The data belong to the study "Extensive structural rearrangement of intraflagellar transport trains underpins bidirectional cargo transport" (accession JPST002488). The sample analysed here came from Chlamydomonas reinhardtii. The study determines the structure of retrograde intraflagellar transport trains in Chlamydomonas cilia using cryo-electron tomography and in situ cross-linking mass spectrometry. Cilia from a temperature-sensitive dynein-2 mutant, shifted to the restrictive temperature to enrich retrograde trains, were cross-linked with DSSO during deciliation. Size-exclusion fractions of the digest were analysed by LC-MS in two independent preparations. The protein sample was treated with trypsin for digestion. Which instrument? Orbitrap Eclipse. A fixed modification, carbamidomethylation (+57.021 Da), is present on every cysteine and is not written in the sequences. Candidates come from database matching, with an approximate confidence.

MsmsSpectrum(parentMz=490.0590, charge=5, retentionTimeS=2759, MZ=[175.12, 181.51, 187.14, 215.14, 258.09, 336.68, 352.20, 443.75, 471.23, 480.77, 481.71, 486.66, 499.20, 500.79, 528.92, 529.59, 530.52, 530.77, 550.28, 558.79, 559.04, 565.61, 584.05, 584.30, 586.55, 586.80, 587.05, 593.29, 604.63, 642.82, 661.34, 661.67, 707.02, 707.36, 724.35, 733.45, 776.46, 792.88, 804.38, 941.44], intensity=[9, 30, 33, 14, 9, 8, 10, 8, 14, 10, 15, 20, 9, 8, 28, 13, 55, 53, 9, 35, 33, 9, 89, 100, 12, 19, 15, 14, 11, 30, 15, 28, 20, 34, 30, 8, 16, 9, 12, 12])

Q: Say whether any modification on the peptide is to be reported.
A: No, there is none to report.

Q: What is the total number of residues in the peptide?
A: 20 residues long.

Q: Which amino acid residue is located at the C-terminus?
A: Arginine, written R.

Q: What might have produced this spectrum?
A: LTLHGLVQHYVMLHEEEKNR (near certain)

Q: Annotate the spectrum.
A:
- y1, 175.12
- a2, 187.14
- b2, 215.14
- TLH internal, 352.20
- y7(2+), 471.23
- precursor-17(5+), 486.66
- y12(3+), 528.92
- y9(2+), 593.29
- y14(3+), 604.63
- y10(2+), 642.82
- y16(3+), 661.34
- y16(3+) iso1, 661.67
- y17(3+), 707.02
- y17(3+) iso1, 707.36
- y11(2+), 724.35
- y12(2+), 792.88
- y6, 804.38
- y7, 941.44

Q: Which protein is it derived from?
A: RNA helicase (CHLRE_17g719000v5, A8JIJ1), residues 252 to 271.

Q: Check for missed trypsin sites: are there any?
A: 1 skipped, after K18.

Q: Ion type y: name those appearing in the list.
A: y1, y6, y7, y9, y10, y11, y12, y14, y16 and y17.